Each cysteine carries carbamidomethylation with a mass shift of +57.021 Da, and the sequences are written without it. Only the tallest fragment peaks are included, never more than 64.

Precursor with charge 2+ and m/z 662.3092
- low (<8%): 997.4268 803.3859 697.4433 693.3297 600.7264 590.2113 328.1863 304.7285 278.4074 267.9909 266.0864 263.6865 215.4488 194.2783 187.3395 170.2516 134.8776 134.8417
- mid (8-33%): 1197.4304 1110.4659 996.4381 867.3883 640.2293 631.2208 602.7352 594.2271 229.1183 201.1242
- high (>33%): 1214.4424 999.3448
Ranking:
1) DLVESSPHM[Oxidation]HR (prob. 0.90)
Modified residues: oxidation on M9 | Molecular formula: C54H86N18O19S | Calculated mass: 1322.6037 Da | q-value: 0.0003 | Protein match: Gem-associated protein 5-like (LOC113507272, A0A7E5WYK4) | Residues: 378-388 | Stretches of unproven order: D1-L2, P7-R11
Explained peaks: 201.1242 -> a2, 229.1183 -> b2, 328.1863 -> b3, 693.3297 -> y5, 803.3859 -> y7-CH4SO, 867.3883 -> y7, 996.4381 -> y8

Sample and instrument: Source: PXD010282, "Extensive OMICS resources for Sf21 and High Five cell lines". Species listed for the study: Spodoptera frugiperda and Trichoplusia ni. Experimental condition: strain: High Five; material: cells; extract: tryptic peptides, high pH reversed-phase prefractionated; method: MaxQuant Andromeda peak list, HCD FTMS. Digestion enzyme: trypsin. Fragment peaks have been charge-reduced to 1+ wherever their charge could be determined.